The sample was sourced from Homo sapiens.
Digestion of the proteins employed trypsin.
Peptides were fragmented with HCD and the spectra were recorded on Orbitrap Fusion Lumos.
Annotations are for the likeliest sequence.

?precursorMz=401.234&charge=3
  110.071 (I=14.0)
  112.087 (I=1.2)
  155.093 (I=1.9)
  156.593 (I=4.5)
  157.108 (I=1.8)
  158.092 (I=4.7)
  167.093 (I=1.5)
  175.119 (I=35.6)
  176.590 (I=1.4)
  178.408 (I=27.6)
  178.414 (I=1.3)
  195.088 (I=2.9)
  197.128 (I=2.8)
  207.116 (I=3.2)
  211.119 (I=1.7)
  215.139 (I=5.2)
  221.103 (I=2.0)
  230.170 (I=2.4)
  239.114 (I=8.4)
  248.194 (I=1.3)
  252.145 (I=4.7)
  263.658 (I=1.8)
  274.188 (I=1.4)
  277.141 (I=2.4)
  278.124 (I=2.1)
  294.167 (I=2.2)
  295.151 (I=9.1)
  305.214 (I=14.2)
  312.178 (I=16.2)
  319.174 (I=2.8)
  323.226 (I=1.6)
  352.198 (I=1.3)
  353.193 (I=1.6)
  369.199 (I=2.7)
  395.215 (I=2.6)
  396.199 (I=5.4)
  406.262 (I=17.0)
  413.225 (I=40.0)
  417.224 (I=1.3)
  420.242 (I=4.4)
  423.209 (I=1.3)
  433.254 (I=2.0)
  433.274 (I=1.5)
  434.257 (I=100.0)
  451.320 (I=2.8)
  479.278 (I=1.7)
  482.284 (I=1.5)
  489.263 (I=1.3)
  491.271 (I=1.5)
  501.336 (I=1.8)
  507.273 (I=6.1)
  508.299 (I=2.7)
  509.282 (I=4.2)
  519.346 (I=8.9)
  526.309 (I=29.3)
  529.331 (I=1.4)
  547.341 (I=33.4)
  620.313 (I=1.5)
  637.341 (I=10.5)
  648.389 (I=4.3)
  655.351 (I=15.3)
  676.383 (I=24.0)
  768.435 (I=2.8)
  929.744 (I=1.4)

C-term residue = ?
R (arginine).

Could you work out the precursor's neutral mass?
1200.680 Da, found by subtracting 1.00728 from the m/z and multiplying the difference by 3.

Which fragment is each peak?
175.119: y1+ +R | 312.178: y2+ +H | 156.593: y2++ | 413.225: y3+ +T | 207.116: y3++ | 526.309: y4+ +L | 263.658: y4++ | 655.351: y5+ +E | 768.435: y6+ +I | 434.257: b1+ +[TMTpro]-E | 547.341: b2+ +I | 676.383: b3+ +E | 157.108: y1-H2O+ | 158.092: y1-NH3+ | 294.167: y2-H2O+ | 295.151: y2-NH3+ | 395.215: y3-H2O+ | 396.199: y3-NH3+ | 508.299: y4-H2O+ | 509.282: y4-NH3+ | 637.341: y5-H2O+ | 319.174: y5-H2O++ | 529.331: b2-H2O+ | 406.262: a1+ | 519.346: a2+ | 648.389: a3+ | 197.128: int. LT-H2O | 211.119: int. TH-CO | 215.139: int. LT | 221.103: int. TH-H2O | 239.114: int. TH | 352.198: int. LTH | 110.071: imm. H | 112.087: imm. R-NH3 | 305.214: tag ion

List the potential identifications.
- [TMTpro]-EIELTHR (99%)

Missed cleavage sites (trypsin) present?
It has none.

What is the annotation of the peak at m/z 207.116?
The peak at m/z 207.116 is y3++: the last 3 residues (THR), charge 2+.

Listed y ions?
y1, y2, y3, y4, y5 and y6.

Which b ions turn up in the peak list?
b1, b2 and b3.